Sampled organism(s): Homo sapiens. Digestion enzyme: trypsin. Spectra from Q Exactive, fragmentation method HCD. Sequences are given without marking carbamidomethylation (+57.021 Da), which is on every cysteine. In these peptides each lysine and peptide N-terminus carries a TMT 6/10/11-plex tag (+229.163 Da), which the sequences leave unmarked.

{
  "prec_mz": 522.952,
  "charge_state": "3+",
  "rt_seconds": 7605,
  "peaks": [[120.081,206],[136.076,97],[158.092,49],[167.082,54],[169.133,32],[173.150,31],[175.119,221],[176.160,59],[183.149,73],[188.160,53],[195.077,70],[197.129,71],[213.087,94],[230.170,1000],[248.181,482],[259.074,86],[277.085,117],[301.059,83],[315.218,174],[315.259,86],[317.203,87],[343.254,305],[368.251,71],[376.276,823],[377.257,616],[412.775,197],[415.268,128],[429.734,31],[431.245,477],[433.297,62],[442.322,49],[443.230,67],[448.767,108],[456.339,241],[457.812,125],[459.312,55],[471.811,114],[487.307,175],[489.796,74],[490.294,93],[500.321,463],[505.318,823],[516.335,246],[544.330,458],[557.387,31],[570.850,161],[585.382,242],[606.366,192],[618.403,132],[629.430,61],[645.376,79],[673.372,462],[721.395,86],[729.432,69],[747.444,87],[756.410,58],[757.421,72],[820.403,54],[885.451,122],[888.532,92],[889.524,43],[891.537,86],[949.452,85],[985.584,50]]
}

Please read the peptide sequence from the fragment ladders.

The precursor at m/z 522.952, charge 3+, has a neutral mass of 1565.834 Da.

y ladder as read from the C-terminus, with water plus a proton (19.018) as the base:
y1 376.276: +357.258 = K(+229.16)
y2 505.318: +129.042 = E
y3 618.403: +113.085 = L/I
y4 747.444: +129.041 = E
Last y ion to whole peptide (MH+): 819.40 = an unassigned stretch

b series from the N-terminal end, starting value H+ (1.007):
b1 317.203: +316.196 = S with the terminal +229.16
b2 431.245: +114.042 = N
b3 544.330: +113.085 = L/I
b4 673.372: +129.042 = E
b5 820.403: +147.031 = M(+15.99)
b6 949.452: +129.049 = E
Delta (MH+ - H2O - last b): 599.38 = an unassigned stretch

Peptide matched to the spectrum: SNLEM[Oxidation]EIEK, computed mass 1565.838 Da. These steps cannot tell L from I.

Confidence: near certain, 99%
Peak assignments: {"376.276": "y1+", "505.318": "y2+", "618.403": "y3+", "747.444": "y4+", "317.203": "b1+", "431.245": "b2+", "544.330": "b3+", "673.372": "b4+", "820.403": "b5+", "949.452": "b6+", "487.307": "y2-H2O+", "729.432": "y4-H2O+", "756.410": "b5-CH4SO+", "885.451": "b6-CH4SO+", "516.335": "a3+", "645.376": "a4+", "230.170": "intact tag"}